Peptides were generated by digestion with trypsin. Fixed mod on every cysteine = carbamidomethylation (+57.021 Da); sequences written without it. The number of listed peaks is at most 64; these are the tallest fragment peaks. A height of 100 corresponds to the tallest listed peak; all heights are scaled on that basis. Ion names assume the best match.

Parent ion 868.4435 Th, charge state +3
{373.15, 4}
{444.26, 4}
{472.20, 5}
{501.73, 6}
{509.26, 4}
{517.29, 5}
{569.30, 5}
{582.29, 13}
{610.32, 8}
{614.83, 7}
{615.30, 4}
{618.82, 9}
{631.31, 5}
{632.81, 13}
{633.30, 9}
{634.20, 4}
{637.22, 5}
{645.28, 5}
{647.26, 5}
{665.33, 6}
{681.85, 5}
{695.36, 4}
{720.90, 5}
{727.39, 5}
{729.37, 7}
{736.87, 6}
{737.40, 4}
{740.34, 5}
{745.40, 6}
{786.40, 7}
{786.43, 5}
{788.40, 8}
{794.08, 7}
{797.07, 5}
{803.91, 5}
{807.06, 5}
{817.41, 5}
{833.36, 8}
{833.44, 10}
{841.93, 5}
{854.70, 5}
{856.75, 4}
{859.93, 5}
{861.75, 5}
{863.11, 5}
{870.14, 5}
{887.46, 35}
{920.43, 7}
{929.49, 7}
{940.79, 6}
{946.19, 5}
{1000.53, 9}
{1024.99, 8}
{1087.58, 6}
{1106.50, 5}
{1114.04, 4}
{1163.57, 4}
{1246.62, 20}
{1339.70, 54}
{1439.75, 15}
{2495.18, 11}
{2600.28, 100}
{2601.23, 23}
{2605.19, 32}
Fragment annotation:
y4: 517.29
y7: 887.46
y12: 1339.70
y20^2: 1087.58
b7: 729.37
b9: 929.49
b10: 1000.53
b11: 1163.57
b11^2: 582.29
b12^2: 632.81
b12-18: 1246.62
b16-17^2: 786.40
Candidate: VDSKDALSLAYTPGVAQPCLEIQK
Confidence: very likely, 90%
Modified residues: only the fixed ones
Explained intensity: 29%
Backbone bonds with an ion: 8 of 23
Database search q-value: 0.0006
Observed mass: 2602.309 Da